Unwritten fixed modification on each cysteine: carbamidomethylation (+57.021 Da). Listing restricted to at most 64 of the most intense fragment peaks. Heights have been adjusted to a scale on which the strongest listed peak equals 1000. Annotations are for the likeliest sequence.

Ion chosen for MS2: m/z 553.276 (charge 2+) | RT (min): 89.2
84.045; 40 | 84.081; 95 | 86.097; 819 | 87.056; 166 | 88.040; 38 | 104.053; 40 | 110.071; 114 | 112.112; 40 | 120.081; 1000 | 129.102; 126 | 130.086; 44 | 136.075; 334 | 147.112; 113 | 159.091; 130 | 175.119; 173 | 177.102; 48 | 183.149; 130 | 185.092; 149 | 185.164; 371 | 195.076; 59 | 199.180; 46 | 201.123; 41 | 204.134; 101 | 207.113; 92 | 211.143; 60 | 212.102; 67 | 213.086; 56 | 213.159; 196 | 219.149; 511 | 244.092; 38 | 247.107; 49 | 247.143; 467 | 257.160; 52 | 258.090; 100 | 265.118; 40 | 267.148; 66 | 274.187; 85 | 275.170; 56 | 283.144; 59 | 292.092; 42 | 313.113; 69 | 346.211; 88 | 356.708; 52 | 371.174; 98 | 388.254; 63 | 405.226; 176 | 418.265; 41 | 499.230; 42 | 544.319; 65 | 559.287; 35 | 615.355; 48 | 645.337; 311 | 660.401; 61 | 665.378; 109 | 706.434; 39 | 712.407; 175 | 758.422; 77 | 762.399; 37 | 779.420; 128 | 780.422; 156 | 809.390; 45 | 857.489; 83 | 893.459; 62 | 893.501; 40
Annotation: 175.119 y1+ +R, 274.187 y2+ +V, 405.226 y3+ +M, 665.378 y5+ +LF, 779.420 y6+ +N, 893.459 y7+ +N, 213.086 b2+ +DP, 257.160 y2-NH3+, 762.399 y6-NH3+, 195.076 b2-H2O+, 88.040 a1+, 185.092 a2+, 86.097 imm. L/I, 87.056 imm. N, 104.053 imm. M, 120.081 imm. F
Likeliest peptide: DPNNLFMVR (prob. 99%)
Mods: none; Formula: C48H76N14O14S; Calculated monoisotopic mass: 1104.5386 Da; Neutral mass: 1104.537 Da

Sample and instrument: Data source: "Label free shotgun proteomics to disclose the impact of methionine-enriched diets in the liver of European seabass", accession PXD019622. The sample was taken from Dicentrarchus labrax. Conditions of this sample: material: liver; time: 85 days of feeding. Proteolysis: trypsin. MS/MS acquired on Q Exactive.